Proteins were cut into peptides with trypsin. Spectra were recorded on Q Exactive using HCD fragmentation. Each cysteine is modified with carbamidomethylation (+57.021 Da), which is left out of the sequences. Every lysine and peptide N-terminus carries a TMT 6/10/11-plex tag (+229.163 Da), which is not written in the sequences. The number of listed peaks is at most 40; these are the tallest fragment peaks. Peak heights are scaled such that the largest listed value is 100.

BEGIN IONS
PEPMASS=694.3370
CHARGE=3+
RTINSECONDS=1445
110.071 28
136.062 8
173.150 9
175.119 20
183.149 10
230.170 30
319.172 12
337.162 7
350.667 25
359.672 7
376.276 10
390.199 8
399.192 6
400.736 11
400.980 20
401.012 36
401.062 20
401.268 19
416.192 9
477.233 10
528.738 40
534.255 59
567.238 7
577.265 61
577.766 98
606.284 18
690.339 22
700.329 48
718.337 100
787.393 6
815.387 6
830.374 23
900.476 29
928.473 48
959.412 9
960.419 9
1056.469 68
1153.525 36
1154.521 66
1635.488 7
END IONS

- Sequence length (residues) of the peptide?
  A total of 18 residues.

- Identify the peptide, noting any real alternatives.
  CSGPSPLPPEHSGTEGSR
Match confidence: 99%

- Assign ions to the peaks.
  {"imm. H": 110.071, "y1": 175.119, "intact tag": 230.170, "y3": 319.172, "b1": 390.199, "b2": 477.233, "y10 2+": 528.738, "b3": 534.255, "y11 2+": 577.265, "y6": 606.284, "a5": 690.339, "b5-H2O": 700.329, "b5": 718.337, "a6": 787.393, "b6": 815.387, "y8": 830.374, "a7": 900.476, "b7": 928.473, "y9": 959.412, "y9 isotope": 960.419, "y10": 1056.469, "y11": 1153.525}